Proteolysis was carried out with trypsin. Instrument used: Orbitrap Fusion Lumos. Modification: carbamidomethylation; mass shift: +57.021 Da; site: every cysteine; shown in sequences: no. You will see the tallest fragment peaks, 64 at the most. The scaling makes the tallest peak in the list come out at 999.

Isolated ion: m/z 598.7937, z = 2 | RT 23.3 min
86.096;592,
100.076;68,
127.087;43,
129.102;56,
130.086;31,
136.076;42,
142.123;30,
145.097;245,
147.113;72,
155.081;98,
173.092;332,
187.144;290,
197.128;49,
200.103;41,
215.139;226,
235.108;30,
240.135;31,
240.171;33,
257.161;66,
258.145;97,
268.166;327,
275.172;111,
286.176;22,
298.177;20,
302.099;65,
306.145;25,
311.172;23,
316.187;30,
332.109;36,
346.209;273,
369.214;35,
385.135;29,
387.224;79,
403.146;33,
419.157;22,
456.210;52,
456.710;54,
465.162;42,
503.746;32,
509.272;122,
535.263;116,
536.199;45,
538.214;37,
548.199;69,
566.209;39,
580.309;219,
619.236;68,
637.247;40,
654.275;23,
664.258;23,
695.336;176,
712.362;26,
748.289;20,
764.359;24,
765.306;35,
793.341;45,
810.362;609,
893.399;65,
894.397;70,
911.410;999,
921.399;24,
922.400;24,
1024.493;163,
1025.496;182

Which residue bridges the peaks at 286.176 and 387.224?
Taking the difference yields 101.048, in agreement with threonine (T), residue mass 101.048.

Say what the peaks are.
147.113 (y1), 275.172 (y2), 346.209 (y3), 509.272 (y4), 580.309 (y5), 695.336 (y6), 810.362 (y7), 911.410 (y8), 456.210 (y8^2+), 1024.493 (y9), 173.092 (b2), 286.176 (b3), 387.224 (b4), 129.102 (y1-H2O), 130.086 (y1-NH3), 257.161 (y2-H2O), 258.145 (y2-NH3), 793.341 (y7-NH3), 893.399 (y8-H2O), 503.746 (y9-H2O^2+), 155.081 (b2-H2O), 268.166 (b3-H2O), 369.214 (b4-H2O), 145.097 (a2), 187.144 (TI-CO internal), 197.128 (TI-H2O internal), 200.103 (AQ internal), 215.139 (TI internal), 235.108 (AY internal), 298.177 (TIT-H2O internal), 302.099 (N[Deamidated]DA internal), 306.145 (AYA internal), 316.187 (TIT internal), 332.109 (TN[Deamidated]D internal), 403.146 (TN[Deamidated]DA internal), 465.162 (N[Deamidated]DAY internal), 86.096 (Imm-L/I), 136.076 (Imm-Y), 456.710 (y8^2+ iso1), 894.397 (y8-H2O iso1), 1025.496 (y9 iso1)

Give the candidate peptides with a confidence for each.
ATITN[Deamidated]DAYAQK (99%)

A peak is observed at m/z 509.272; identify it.
The annotation at m/z 509.272 is y4, which stands for the last 4 residues (YAQK), charge 1+.

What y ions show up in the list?
y1, y2, y3, y4, y5, y6, y7, y8 and y9.